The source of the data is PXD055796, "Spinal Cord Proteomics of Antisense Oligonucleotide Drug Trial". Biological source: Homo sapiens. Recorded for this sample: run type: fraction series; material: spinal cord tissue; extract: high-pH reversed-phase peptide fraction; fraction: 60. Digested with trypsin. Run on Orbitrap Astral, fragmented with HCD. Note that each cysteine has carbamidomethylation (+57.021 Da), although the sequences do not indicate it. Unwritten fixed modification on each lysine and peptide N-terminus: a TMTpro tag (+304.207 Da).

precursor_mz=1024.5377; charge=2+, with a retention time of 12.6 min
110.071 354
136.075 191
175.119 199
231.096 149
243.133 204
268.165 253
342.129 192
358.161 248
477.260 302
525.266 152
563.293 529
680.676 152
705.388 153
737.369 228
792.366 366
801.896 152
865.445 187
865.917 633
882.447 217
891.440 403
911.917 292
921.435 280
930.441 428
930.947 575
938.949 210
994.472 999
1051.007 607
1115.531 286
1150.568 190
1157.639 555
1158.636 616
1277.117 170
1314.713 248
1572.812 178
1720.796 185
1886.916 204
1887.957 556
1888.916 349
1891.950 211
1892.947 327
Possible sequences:
- GDEEGVPAVVIDMSGLR, high
PTMs: only the fixed ones; Elemental formula: C81[13C]7H147N21[15N]2O30S; Monoisotopic mass: 2047.0580 Da; Share of listed intensity explained: 23%; Cleavages seen: 5 of 16; Protein match: Plastin-2 (LCP1, P13796); Position in protein: 310-326; Species: Homo sapiens
Fragment assignments: 1158.636 (y11 isotope); 1157.639 (y11); 563.293 (y5); 891.440 (b6); 792.366 (b5); 477.260 (b2); 175.119 (y1)